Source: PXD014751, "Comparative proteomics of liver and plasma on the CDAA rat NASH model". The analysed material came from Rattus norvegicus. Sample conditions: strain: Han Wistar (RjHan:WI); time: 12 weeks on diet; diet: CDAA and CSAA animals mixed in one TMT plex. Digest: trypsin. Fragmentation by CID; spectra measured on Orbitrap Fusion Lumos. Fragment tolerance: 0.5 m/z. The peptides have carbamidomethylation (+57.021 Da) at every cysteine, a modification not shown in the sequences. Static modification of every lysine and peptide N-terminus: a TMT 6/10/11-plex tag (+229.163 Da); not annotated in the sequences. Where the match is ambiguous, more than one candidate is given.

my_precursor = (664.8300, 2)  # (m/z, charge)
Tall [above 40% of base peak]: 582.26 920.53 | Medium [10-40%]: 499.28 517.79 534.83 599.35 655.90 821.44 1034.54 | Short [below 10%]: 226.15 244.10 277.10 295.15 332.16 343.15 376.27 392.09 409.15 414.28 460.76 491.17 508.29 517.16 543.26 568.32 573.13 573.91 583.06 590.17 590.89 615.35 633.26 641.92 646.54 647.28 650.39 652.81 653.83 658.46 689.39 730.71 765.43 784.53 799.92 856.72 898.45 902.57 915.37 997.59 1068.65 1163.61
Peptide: AIEDYVNEF, 99%
Mods: only the fixed ones
Error: -3.3 ppm
Matched intensity: 39%
Backbone bonds with an ion: 7 of 8
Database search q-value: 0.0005
Protein: Complement component C9 (C9, Q62930)
Termini: one end was not made by the enzyme
Fragment matches:
mz,ion
277.10,y2-18
295.15,y2
392.09,y3-17
409.15,y3
414.28,b2
491.17,y4-17
508.29,y4
543.26,b3
655.90,precursor-18^2
658.46,b4
821.44,b5
902.57,b6-18
920.53,b6
1034.54,b7
1163.61,b8